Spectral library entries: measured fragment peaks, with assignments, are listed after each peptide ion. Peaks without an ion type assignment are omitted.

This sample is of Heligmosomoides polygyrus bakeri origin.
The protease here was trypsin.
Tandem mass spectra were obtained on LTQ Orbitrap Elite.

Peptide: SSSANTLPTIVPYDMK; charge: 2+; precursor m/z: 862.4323
136.0752 / 4 (Imm-Y)
278.1502 / 6 (y2)
312.1920 / 5 (int TLP)
376.1576 / 7 (y3-NH3)
393.1851 / 5 (y3)
447.1826 / 4 (b5)
530.2188 / 14 (b6-H2O)
548.2325 / 10 (b6)
643.3024 / 19 (b7-H2O)
653.2975 / 73 (y5)
661.3162 / 8 (b7)
752.3669 / 14 (y6)
853.9163 / 4 (precursor-NH3++)
1045.5382 / 4 (y9-H2O)
1063.5502 / 100 (y9)
1176.6361 / 12 (y10)
1277.6857 / 6 (y11)
1391.7285 / 5 (y12)
Probability: 99%